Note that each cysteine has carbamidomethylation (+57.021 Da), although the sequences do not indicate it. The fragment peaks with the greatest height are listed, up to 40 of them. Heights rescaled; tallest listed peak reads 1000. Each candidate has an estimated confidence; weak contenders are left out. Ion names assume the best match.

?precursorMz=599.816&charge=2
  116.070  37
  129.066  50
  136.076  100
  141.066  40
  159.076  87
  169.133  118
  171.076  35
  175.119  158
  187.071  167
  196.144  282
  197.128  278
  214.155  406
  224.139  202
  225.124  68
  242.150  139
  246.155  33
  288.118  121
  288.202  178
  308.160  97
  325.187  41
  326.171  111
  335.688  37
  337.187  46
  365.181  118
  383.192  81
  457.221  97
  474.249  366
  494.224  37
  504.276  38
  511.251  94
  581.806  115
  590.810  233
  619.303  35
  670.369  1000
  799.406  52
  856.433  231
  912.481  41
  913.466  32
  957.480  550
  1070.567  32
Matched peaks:
141.066: int. TG-H2O
159.076: int. TG
169.133: int. PV-CO
175.119: y1
187.071: int. GE
197.128: int. PV
214.155: a2
224.139: b2-H2O
225.124: b2-NH3
242.150: b2
246.155: y2
288.118: int. TGE
325.187: b3-H2O
326.171: b3-NH3
335.688: y6^2
383.192: b4-NH3
457.221: y4-NH3
474.249: y4
511.251: b5-H2O
590.810: prec-H2O^2
670.369: y6
799.406: y7
856.433: y8
957.480: y9
1070.567: y10
Candidate: QLTGEPVPMAR
ID confidence: 99%
Modified residues: none
Monoisotopic mass: 1197.6176 Da
Intensity explained: 79%
Taxon: Homo sapiens

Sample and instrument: Species: Homo sapiens. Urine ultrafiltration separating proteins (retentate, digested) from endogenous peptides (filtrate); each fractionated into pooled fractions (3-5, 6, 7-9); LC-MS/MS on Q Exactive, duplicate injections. Conditions of this sample: material: urine; clinical group: healthy; extract: protein fraction (ultrafiltration retentate, digested); fraction: fraction 3-5; method: LC-MS/MS, Q Exactive. Method used for fragmentation: HCD.